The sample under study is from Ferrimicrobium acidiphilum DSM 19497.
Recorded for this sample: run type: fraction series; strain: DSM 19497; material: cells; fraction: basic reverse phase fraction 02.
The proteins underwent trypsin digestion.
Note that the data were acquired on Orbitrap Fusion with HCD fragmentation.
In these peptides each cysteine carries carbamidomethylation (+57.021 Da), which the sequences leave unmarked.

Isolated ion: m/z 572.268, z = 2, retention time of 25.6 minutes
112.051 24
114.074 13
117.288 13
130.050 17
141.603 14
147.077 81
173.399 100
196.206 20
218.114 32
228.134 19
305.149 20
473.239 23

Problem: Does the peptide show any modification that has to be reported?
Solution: No reportable modification.

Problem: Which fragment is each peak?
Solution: 147.077 [y1+] | 218.114 [y2+] | 473.239 [y5+] | 305.149 [y3+] | 228.134 [b2+] | 130.050 [y1-NH3+]

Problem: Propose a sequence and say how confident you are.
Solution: INVDDNPASAQ
Certainty: very high

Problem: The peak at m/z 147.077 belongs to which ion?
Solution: You are looking at y1+ at m/z 147.077, which corresponds to the last residue (Q), charge 1+.

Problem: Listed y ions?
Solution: y1, y2, y3 and y5.

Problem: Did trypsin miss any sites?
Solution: No site was missed.